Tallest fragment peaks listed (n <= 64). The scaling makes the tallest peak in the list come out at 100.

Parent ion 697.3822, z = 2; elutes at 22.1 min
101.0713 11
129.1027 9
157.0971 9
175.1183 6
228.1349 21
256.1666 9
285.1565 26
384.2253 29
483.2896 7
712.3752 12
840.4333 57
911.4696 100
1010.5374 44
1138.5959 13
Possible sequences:
#1 VGVQVAGAVETAHR (very strong)
Mods: none; Calculated mass: 1392.7474 Da; Precursor mass error: +1.8 ppm; Intensity explained: 100%; Residues the ladder does not order: V1-G2, G7-A8, V9-H13
Interpreted peaks:
  911.4696 y9+
  840.4333 y8+
  1010.5374 y10+
  384.2253 b4+
  285.1565 int GVQ
  228.1349 int VQ
  1138.5959 y11+
  712.3752 y6+
  101.0713 immonium Q
  157.0971 b2+
  129.1027 a2+
  256.1666 b3+
  483.2896 b5+
  175.1183 y1+

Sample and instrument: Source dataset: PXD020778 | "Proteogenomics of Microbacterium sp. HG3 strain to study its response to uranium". The specimen is from Microbacterium sp. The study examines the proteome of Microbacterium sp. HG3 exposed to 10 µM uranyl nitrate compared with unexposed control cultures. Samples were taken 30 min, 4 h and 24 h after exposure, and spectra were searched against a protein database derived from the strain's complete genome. Cleavage enzyme: trypsin. Which instrument? Q Exactive HF.